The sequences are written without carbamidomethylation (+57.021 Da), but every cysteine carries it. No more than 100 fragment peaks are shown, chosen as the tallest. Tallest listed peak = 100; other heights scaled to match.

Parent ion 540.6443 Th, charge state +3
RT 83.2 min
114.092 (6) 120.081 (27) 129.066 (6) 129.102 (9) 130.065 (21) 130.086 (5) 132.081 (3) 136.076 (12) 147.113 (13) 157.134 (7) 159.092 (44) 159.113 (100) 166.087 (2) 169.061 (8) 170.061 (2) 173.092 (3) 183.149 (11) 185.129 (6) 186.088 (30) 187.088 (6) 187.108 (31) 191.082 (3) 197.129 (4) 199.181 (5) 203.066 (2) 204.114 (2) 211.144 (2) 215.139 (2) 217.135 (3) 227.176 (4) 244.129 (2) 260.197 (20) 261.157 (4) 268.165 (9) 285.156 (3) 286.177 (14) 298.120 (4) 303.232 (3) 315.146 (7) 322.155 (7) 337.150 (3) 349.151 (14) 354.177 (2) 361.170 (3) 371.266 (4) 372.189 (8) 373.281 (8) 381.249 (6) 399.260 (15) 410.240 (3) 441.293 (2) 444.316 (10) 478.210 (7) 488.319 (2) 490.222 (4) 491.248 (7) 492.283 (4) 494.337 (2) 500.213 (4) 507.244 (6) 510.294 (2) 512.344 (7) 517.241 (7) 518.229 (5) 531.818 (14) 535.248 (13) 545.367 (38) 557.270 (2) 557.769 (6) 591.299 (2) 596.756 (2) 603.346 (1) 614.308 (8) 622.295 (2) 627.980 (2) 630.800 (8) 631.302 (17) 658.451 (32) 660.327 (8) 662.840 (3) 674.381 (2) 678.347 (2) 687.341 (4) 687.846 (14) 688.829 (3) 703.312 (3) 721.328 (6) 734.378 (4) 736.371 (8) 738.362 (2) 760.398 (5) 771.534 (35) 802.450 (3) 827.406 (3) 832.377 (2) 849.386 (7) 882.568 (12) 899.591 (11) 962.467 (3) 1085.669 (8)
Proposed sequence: SVGQYWQLLTAILK (confident)
Mods: none; Molecular formula: C77H122N18O20; Theoretical neutral mass: 1618.9083 Da; Mass error: +1.7 ppm; Share of listed intensity explained: 66%; Bonds covered: 12 of 13; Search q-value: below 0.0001; Protein: Cytosol non-specific dipeptidase (pepD, A0A6L9JLP9); Location: 467-480; Measured neutral mass: 1618.911 Da; Order taken from the database: S1-V2
Ions assigned: 147.113 is y1 | 260.197 is y2 | 373.281 is y3 | 444.316 is y4 | 545.367 is y5 | 658.451 is y6 | 771.534 is y7 | 899.591 is y8 | 1085.669 is y9 | 187.108 is b2 | 244.129 is b3 | 372.189 is b4 | 535.248 is b5 | 721.328 is b6 | 849.386 is b7 | 962.467 is b8 | 129.102 is y1-H2O | 130.086 is y1-NH3 | 882.568 is y8-NH3 | 441.293 is y8-H2O 2+ | 354.177 is b4-H2O | 517.241 is b5-H2O | 518.229 is b5-NH3 | 703.312 is b6-H2O | 159.113 is a2 | 157.134 is int. AI-CO | 173.092 is int. TA | 185.129 is int. AI | 186.088 is int. GQ | 197.129 is int. LT-H2O | 199.181 is int. LL-CO | 215.139 is int. LT | 227.176 is int. LL | 268.165 is int. LTA-H2O | 285.156 is int. VGQ | 286.177 is int. LTA | 315.146 is int. WQ | 349.151 is int. GQY | 399.260 is int. LLTA | 478.210 is int. QYW | 591.299 is int. YWQL | 136.076 is Imm-Y | 159.092 is Imm-W | 187.088 is int. GQ isotope

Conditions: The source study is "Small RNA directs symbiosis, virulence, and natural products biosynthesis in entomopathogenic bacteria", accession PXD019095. Organism(s): Photorhabdus laumondii. The peptides come from proteins digested with trypsin. What were the spectra measured on? Q Exactive.